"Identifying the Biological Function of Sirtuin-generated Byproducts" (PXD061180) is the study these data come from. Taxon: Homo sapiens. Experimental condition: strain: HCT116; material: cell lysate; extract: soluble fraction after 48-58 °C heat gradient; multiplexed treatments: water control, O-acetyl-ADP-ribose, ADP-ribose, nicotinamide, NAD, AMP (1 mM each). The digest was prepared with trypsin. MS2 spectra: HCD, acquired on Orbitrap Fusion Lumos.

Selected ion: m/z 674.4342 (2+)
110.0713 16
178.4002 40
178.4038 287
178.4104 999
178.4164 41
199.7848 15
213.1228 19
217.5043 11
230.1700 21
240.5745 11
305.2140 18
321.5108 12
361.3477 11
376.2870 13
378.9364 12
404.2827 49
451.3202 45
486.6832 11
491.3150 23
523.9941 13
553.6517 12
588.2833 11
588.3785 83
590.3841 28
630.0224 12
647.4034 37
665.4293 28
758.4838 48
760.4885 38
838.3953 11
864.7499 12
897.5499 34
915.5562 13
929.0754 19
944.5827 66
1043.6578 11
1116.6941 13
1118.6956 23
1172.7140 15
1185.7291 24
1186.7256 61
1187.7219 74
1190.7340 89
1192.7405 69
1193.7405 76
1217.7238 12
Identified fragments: 451.32 y1 +K(tmtpro), 588.38 y2 +H, 758.48 y4 +GI, 944.58 y6 +SV, 404.28 b1 +(tmtpro)-V, 491.32 b2 +S, 590.38 b3 +V, 647.40 b4 +G, 760.49 b5 +I, 897.55 b6 +H, 376.29 a1, 665.43 prec-18^2+, 110.07 immonium H, 305.21 whole tag
Peptide: (tmtpro)-VSVGIHK(tmtpro) - high
Modifications: a TMTpro tag on the N-terminus and a TMTpro tag on K7
Formula: C49[13C]14H108N12[15N]4O15
Calculated mass: 1346.8531 Da
Precursor error: +0.5 ppm
Explained intensity: 20%
From protein: Ribonucleoside-diphosphate reductase large subunit (RRM1, P23921)
Protein positions: 174-180
Organism: Homo sapiens
Measured neutral mass: 1346.854 Da